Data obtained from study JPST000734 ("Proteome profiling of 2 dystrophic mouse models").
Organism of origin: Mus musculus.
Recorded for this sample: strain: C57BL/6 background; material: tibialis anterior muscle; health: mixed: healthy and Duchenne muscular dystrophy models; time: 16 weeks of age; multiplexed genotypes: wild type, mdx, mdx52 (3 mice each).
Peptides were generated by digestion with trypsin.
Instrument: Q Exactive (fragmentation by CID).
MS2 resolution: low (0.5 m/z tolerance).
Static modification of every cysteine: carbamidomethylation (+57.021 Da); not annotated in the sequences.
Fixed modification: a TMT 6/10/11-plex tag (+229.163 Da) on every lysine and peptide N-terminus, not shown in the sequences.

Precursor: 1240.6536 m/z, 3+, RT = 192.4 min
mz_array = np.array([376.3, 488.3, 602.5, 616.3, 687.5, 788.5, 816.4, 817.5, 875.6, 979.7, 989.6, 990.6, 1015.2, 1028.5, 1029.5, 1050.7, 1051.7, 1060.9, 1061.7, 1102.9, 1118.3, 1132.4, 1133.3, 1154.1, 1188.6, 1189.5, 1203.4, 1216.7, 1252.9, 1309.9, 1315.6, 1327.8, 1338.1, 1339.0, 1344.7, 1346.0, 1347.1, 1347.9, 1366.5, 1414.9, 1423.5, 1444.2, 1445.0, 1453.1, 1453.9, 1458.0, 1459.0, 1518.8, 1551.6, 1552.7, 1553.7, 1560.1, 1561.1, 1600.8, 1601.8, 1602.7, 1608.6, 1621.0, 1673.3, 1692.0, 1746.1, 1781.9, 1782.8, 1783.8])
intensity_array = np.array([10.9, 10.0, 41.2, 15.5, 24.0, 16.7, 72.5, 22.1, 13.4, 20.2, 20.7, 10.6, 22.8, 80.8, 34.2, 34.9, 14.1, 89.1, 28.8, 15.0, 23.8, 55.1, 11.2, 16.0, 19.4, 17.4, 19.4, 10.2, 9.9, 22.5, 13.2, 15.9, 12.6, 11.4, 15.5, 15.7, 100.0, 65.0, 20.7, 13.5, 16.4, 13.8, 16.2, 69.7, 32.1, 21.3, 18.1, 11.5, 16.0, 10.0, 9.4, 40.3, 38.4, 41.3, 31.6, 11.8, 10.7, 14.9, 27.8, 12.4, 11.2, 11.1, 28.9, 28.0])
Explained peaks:
| m/z | ion |
|---|---|
| 376.3 | y1 |
| 602.5 | y3 |
| 788.5 | y5 |
| 875.6 | y6 |
| 989.6 | y7 |
| 1102.9 | y8 |
| 1216.7 | y9 |
| 1344.7 | y10 |
| 1458.0 | y11 |
| 1621.0 | y12 |
| 1692.0 | y13 |
| 1060.9 | y15++ |
| 1118.3 | y16++ |
| 1154.1 | y17++ |
| 1203.4 | y18++ |
| 1347.1 | y21++ |
| 1453.1 | y23++ |
| 488.3 | b2 |
| 616.3 | b3 |
| 687.5 | b4 |
| 816.4 | b5 |
| 1028.5 | b7 |
| 1315.6 | b10 |
| 1600.8 | b13 |
| 979.7 | b14++ |
| 1015.2 | b15++ |
| 1050.7 | b16++ |
| 1132.4 | b17++ |
| 1188.6 | b18++ |
| 1252.9 | b19++ |
| 1309.9 | b20++ |
| 1366.5 | b21++ |
| 1423.5 | b22++ |
| 1560.1 | b25++ |
| 1327.8 | y10-NH3 |
| 817.5 | b5 M+1 |
| 990.6 | y7 M+1 |
| 1029.5 | b7 M+1 |
| 1459.0 | y11 M+1 |
| 1601.8 | b13 M+1 |
Candidates: {"EEQAEPDGTEVADKAAYLQNLNSADLLK": "very high, 99%"}
Modified residues: only the fixed ones
Theoretical neutral mass: 3718.9510 Da
Precursor mass error: -3.2 ppm
Bonds covered: 21 of 27
Protein match: Myosin-1 (Myh1, Q5SX40)
Location: 373-400
Precursor neutral mass: 3718.939 Da